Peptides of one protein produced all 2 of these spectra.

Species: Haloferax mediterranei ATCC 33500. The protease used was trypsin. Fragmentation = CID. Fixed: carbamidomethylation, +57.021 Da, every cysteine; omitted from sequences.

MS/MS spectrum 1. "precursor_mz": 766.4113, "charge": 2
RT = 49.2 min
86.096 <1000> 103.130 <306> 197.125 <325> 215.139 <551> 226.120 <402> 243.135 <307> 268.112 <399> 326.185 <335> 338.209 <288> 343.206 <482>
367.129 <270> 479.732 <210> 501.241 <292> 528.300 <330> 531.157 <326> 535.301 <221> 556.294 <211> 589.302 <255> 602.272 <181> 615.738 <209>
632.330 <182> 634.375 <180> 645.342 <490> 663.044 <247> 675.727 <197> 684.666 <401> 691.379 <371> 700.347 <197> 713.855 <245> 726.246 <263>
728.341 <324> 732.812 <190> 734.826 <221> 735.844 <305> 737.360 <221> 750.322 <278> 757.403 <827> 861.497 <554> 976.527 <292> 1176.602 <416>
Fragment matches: 86.096 [imm L/I], 757.403 [parent-H2O++], 861.497 [y8+], 215.139 [a2+], 645.342 [y12++], 343.206 [y3+], 1176.602 [y11+], 691.379 [y6+], 326.185 [y3-NH3+], 528.300 [a5+], 728.341 [b7+], 243.135 [b2+], 976.527 [y9+], 338.209 [b3-H2O+], 556.294 [b5+], 700.347 [a7+], 634.375 [y5+]
Sequence: EILAEDGIGYKPAR
Confidence: very strong, 99%

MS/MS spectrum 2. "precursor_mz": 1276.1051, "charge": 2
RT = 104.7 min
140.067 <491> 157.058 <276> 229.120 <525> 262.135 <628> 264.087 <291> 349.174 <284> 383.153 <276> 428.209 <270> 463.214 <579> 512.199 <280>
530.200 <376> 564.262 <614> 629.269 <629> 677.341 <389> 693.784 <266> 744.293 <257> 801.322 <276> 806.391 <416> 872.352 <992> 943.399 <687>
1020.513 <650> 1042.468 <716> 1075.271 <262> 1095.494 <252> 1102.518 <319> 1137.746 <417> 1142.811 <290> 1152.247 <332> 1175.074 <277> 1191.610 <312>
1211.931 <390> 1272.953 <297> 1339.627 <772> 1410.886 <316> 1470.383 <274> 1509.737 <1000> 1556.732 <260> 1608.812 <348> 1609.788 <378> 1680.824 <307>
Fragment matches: 1509.737 [y15+], 872.352 [b9+], 1339.627 [y13+], 1042.468 [b11+], 943.399 [b10+], 1020.513 [y10+], 629.269 [b6+], 262.135 [y2+], 564.262 [y6+], 463.214 [y5+], 229.120 [b2+], 806.391 [y8+], 677.341 [y7+], 530.200 [b5+], 1608.812 [y16+], 349.174 [y3+], 512.199 [b5-H2O+], 383.153 [b4-H2O+], 801.322 [b8+], 744.293 [b7+]
Sequence: DLGDEVDGAAVGIDGFTLELTGGSDK
Confidence: very strong, 99%

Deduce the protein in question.
Small ribosomal subunit protein eS6 (rps6E, I3R5R7).

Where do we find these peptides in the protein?
DLGDEVDGAAVGIDGFTLELTGGSDK (33-58), EILAEDGIGYKPAR (74-87).

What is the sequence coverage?
Out of 133 residues, 40; that is 30%.